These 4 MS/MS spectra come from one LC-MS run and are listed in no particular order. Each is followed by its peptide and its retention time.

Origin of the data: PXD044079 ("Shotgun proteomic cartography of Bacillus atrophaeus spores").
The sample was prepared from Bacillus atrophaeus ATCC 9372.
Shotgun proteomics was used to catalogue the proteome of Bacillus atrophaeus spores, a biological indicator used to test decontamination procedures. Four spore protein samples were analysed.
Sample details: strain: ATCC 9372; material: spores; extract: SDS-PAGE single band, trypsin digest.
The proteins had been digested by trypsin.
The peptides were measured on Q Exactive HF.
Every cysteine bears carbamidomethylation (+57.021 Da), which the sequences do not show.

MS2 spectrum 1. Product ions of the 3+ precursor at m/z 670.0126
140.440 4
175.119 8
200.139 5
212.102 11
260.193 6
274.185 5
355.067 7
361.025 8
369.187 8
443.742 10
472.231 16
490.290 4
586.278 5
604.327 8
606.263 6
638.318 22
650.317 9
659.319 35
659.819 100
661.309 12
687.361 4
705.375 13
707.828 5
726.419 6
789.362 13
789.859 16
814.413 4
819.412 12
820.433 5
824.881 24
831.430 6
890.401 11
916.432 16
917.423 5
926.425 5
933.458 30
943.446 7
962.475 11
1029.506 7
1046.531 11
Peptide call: LKNINM[Oxidation]TMINNTNTELK
How sure: 0.95
Peaks accounted for:
- 933.46: y(8)
- 916.43: y(8)-NH3
- 705.38: y(6)
- 819.41: y(7)
- 962.48: b(8)
- 1046.53: y(9)
- 604.33: y(5)
- 1029.51: y(9)-NH3
- 831.43: b(7)
- 260.19: y(2)
- 490.29: y(4)
- 687.36: y(6)-H2O
- 814.41: b(7)-NH3
Recorded at 59.0 min

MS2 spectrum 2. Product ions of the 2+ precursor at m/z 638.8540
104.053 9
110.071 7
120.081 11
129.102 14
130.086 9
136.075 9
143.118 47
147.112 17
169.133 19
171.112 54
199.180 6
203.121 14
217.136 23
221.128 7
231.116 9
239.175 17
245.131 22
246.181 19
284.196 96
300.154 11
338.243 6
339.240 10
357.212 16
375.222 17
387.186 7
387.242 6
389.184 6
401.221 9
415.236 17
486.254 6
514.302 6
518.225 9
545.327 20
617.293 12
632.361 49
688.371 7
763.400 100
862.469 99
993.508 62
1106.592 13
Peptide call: GLLMVMSGIEVK
How sure: 0.99
Peaks accounted for:
- 763.40: y(7)
- 862.47: y(8)
- 284.20: b(3)
- 993.51: y(9)
- 171.11: b(2)
- 632.36: y(6)
- 143.12: a(2)
- 217.14: int. LM-CO
- 245.13: int. LM
- 545.33: y(5)
- 246.18: y(2)
- 147.11: y(1)
- 415.24: b(4)
- 375.22: y(3)
- 357.21: y(3)-H2O
- 129.10: y(1)-H2O
- 203.12: int. MV-CO
- 1106.59: y(10)
- 300.15: int. GIE
- 231.12: int. MV
- 130.09: y(1)-NH3
- 104.05: imm(M)
- 387.19: int. SGIE
- 514.30: b(5)
- 387.24: a(4)
- 389.18: int. MSGI
Recorded at 110.2 min

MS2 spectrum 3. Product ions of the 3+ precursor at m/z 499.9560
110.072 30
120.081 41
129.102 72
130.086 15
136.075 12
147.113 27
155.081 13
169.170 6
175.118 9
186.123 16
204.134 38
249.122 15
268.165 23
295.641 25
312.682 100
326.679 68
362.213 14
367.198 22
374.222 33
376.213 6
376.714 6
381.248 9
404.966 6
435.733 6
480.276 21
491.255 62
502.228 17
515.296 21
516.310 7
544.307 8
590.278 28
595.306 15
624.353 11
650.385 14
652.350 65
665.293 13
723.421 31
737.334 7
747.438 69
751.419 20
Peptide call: IRTSGHVPGIIYGK
How sure: 0.99
Peaks accounted for:
- 129.10: y(1)-H2O
- 747.44: y(7)
- 326.68: b(6)++
- 652.35: b(6)
- 204.13: y(2)
- 374.22: y(7)++
- 723.42: a(7)
- 110.07: imm(H)
- 147.11: y(1)
- 268.17: int. PGI
- 367.20: y(3)
- 480.28: y(4)
- 515.30: b(5)
- 751.42: b(7)
- 186.12: b(3)++
- 130.09: y(1)-NH3
- 650.39: y(6)
- 155.08: int. PG
- 136.08: imm(Y)
- 624.35: a(6)
- 381.25: int. PGII
- 544.31: int. PGIIY
- 376.21: b(7)++
Recorded at 46.1 min

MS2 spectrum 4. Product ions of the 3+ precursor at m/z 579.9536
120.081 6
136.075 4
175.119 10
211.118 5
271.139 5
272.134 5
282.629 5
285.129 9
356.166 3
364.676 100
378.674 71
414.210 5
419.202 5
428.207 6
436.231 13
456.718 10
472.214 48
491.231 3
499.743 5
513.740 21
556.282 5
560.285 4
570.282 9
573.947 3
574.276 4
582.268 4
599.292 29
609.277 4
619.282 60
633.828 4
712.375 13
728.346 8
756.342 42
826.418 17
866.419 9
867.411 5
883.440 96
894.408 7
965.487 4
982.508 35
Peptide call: AREDFHVGNLYFNR
How sure: 0.99
Peaks accounted for:
- 883.44: y(7)
- 378.67: b(6)++
- 619.28: b(5)
- 472.21: b(4)
- 756.34: b(6)
- 982.51: y(8)
- 599.29: y(4)
- 513.74: b(9)++
- 826.42: y(6)
- 436.23: y(3)
- 712.38: y(5)
- 456.72: b(8)++
- 175.12: y(1)
- 570.28: b(10)++
- 866.42: y(7)-NH3
- 728.35: a(6)
- 428.21: b(7)++
- 120.08: imm(F)
- 419.20: y(3)-NH3
- 272.13: y(2)-NH3
- 211.12: b(2)-NH3
- 271.14: int. VGN
- 574.28: parent-NH3+++
- 965.49: y(8)-NH3
- 136.08: imm(Y)
- 582.27: y(4)-NH3
- 560.29: y(9)++
- 573.95: parent-H2O+++
Recorded at 74.4 min